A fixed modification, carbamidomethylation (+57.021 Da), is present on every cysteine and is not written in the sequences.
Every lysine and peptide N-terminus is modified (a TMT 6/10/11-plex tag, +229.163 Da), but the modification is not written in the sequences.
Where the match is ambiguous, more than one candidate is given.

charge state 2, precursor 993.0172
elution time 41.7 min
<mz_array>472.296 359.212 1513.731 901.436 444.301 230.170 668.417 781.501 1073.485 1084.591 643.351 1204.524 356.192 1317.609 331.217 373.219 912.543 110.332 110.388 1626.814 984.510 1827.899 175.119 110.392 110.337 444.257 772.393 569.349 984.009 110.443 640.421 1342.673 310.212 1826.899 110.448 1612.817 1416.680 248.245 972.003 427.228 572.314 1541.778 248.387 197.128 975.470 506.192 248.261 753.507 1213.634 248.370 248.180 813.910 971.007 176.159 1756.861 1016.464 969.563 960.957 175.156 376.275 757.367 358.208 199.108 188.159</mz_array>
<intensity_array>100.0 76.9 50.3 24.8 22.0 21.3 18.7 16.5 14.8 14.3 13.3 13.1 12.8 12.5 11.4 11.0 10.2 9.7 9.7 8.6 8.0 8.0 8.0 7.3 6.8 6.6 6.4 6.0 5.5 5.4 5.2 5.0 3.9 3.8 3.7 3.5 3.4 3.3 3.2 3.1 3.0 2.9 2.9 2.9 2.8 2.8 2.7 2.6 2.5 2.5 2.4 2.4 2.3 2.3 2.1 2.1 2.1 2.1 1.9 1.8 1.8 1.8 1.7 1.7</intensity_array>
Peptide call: ELPVLMGDEEAQAPTR
Probability correct: 99%
Chemical formula: C82[13C]4H142N21[15N]O29S
Matched intensity: 85%
Bonds covered: 14 of 15
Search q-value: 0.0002
From protein: Protein TolQ (tolQ, A0A6P1ZJJ5)
Precursor neutral mass: 1984.020 Da
Ion assignments: 175.119 y1+; 373.219 y3+; 444.257 y4+; 572.314 y5+; 643.351 y6+; 772.393 y7+; 901.436 y8+; 1016.464 y9+; 1073.485 y10+; 1204.524 y11+; 1317.609 y12+; 1416.680 y13+; 1513.731 y14+; 757.367 y14++; 1626.814 y15+; 813.910 y15++; 359.212 b1+; 472.296 b2+; 569.349 b3+; 668.417 b4+; 781.501 b5+; 912.543 b6+; 969.563 b7+; 1084.591 b8+; 1213.634 b9+; 1342.673 b10+; 1541.778 b12+; 1612.817 b13+; 356.192 y3-NH3+; 427.228 y4-NH3+; 331.217 a1+; 444.301 a2+; 640.421 a4+; 753.507 a5+; 984.009 parent-H2O++; 197.128 int(PV); 199.108 int(PT); 310.212 int(LPV); 230.170 tag ion; 984.510 parent-H2O++ isotope

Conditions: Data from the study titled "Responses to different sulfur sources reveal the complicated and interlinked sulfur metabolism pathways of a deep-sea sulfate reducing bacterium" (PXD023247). The sample was sourced from Oceanidesulfovibrio marinus. Sample details: run type: fraction series; strain: CS1; material: cells. Proteolysis was carried out with trypsin. These are HCD spectra acquired on Q Exactive Plus.